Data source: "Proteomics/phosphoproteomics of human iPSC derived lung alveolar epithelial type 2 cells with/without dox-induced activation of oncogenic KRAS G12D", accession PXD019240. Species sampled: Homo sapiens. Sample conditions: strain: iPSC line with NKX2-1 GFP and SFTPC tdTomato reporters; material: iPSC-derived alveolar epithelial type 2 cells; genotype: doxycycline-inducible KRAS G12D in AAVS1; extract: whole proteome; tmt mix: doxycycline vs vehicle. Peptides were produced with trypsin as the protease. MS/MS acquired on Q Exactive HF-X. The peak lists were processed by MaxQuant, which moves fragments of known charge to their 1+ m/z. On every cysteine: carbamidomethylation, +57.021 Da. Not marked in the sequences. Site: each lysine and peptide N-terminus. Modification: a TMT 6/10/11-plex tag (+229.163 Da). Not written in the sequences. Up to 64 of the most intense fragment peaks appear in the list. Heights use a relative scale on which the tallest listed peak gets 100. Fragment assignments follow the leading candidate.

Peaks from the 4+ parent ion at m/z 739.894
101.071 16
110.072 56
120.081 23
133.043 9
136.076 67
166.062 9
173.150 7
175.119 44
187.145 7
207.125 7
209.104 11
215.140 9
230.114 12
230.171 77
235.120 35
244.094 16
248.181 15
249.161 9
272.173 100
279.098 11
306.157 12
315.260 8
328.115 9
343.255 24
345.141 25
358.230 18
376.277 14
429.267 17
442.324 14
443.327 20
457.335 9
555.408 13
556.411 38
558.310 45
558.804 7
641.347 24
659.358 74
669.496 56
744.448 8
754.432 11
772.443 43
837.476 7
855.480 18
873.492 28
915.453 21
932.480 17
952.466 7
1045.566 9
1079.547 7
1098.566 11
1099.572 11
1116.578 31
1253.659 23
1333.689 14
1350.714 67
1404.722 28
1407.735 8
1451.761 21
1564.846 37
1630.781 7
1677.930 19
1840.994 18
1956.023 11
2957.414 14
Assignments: 101.071 Q immonium; 110.072 H immonium; 120.081 F immonium; 136.076 Y immonium; 175.119 y1; 187.145 int. TL-CO; 207.125 int. PH-CO; 209.104 int. HA; 215.140 int. TL; 230.114 int. TQ; 230.171 tag ion; 235.120 int. PH; 244.094 int. QD; 272.173 y2; 279.098 int. DY; 306.157 int. PHA; 345.141 int. TQD; 358.230 b1; 429.267 b2; 558.310 b3; 558.804 y9++; 641.347 b4-H2O; 659.358 b4; 744.448 a5; 754.432 b5-H2O; 772.443 b5; 855.480 b6-H2O; 873.492 b6; 915.453 y7-NH3; 932.480 y7; 1045.566 y8; 1098.566 b8-H2O; 1099.572 y9-NH3; 1116.578 b8; 1253.659 y10; 1333.689 y11-NH3; 1350.714 y11; 1451.761 y12; 1564.846 y13; 1677.930 y14; 1956.023 y16
Ranking:
- QAETLTQDYIITPHALPMFREPR [near certain]
Formula: C130[13C]4H211N34[15N]O38S | Cleavages seen: 18 of 22 | Species: Homo sapiens | Measured neutral mass: 2955.547 Da | Stretches of unproven order: P17-E21